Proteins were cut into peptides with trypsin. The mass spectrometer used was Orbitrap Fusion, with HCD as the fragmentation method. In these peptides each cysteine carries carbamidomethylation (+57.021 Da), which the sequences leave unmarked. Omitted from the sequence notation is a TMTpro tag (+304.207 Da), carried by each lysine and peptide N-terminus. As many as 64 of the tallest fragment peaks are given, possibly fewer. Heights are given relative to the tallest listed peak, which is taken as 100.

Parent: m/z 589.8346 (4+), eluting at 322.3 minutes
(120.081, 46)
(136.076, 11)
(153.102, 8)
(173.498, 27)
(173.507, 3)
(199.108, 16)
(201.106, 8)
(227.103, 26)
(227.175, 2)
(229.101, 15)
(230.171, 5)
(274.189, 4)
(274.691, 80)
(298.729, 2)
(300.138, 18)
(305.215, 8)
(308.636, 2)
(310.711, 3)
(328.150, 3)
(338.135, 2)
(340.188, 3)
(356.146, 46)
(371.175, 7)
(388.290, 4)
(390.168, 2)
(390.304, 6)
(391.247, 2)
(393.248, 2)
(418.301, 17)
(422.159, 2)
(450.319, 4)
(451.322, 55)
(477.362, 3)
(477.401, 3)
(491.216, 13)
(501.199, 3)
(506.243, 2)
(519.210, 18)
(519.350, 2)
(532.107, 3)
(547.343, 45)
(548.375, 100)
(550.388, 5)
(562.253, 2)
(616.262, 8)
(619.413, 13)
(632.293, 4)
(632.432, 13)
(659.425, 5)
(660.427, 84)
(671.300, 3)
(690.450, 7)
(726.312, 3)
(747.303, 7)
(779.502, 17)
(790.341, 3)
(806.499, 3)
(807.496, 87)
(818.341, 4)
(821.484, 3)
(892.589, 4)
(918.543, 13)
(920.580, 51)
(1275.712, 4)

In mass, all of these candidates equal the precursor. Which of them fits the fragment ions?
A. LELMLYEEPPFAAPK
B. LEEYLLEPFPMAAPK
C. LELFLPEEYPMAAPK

Answer: C

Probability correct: 99%
Assignments: y1 (451.322); y2 (548.375); y2^2 (274.691); y3 (619.413); y4 (690.450); y5 (821.484); y6 (918.543); b1 (418.301); b2 (547.343); b3 (660.427); b4 (807.496); b5 (920.580); b8 (1275.712); a1 (390.304); a2 (519.350); a3 (632.432); a4 (779.502); a5 (892.589); internal PE-CO (199.108); internal PM-CO (201.106); internal PE (227.103); internal PM (229.101); internal PMA (300.138); internal PEE-H2O (338.135); internal LPE (340.188); internal PEE (356.146); internal PMAA (371.175); internal EYP (390.168); internal EEY (422.159); internal PEEY (519.210); internal PEEYP (616.262); internal PEEYPM (747.303); imm(F) (120.081); imm(Y) (136.076); tag ion (305.215)